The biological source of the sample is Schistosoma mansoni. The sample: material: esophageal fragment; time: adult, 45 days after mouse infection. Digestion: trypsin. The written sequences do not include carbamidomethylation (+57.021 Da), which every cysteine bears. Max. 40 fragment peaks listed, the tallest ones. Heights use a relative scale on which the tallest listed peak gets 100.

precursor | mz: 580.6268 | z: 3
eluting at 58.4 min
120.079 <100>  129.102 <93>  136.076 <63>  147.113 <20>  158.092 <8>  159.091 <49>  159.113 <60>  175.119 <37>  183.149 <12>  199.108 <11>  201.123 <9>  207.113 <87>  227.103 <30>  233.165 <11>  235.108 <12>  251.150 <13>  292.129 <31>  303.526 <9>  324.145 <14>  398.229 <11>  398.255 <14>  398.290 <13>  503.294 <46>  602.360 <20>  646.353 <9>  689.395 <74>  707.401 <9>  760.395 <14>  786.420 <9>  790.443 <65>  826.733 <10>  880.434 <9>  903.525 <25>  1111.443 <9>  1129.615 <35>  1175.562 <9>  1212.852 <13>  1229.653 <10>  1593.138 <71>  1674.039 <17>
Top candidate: SFGMSTPELTSVNLTR
Estimated confidence: 0.99
Mods: none | Theoretical neutral mass: 1738.8560 Da | Precursor mass error: +1.5 ppm | Matched intensity: 50% | Backbone bonds with an ion: 9 of 15 | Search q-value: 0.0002 | Neutral mass: 1738.859 Da | Order taken from the database: S1-F2, M4-T6, P7-E8, N13-T15
Identified fragments: {"imm(F)": 120.079, "y1-NH3": 158.092, "y1": 175.119, "internal TP": 199.108, "a2": 207.113, "internal PE": 227.103, "b2": 235.108, "b3": 292.129, "y4": 503.294, "y5": 602.360, "y6": 689.395, "y7": 790.443, "y8": 903.525, "y10": 1129.615}